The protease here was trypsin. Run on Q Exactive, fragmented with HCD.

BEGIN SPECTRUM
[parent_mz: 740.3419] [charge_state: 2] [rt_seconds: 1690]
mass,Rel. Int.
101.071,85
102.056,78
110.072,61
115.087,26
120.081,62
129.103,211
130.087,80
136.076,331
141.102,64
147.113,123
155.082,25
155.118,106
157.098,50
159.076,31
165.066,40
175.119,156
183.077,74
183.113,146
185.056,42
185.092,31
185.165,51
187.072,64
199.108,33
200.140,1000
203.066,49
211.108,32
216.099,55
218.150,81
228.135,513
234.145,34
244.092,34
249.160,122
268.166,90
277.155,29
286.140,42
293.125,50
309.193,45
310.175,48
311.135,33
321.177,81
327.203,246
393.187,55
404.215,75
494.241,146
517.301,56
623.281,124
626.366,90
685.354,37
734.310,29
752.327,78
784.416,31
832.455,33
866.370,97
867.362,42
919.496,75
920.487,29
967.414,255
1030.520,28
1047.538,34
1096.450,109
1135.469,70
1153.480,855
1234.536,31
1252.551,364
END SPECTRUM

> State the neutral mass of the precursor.
1478.669 Da, which is the difference m/z − 1.00728 multiplied by 2.

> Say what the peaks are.
175.119 → y1+
494.241 → y4+
623.281 → y5+
752.327 → y6+
866.370 → y7+
967.414 → y8+
1096.450 → y9+
1153.480 → y10+
1252.551 → y11+
228.135 → b2+
327.203 → b3+
734.310 → y6-H2O+
1135.469 → y10-H2O+
1234.536 → y11-H2O+
211.108 → b2-NH3+
309.193 → b3-H2O+
310.175 → b3-NH3+
200.140 → a2+
129.103 → int VG-CO
157.098 → int VG
159.076 → int GE-CO
187.072 → int GE
216.099 → int TN
244.092 → int NE
286.140 → int VGE
102.056 → immonium E

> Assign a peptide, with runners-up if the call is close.
NLVGETNEETSMR
Probability: 99%

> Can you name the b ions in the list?
b2 and b3.

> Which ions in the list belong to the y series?
y1, y4, y5, y6, y7, y8, y9, y10 and y11.

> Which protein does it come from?
ATP-dependent RNA helicase DHX8 (DHX8, Q14562), residues 353 to 365.

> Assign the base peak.
The ion a2+ accounts for m/z 200.140: the first 2 residues (NL), charge 1+, minus CO.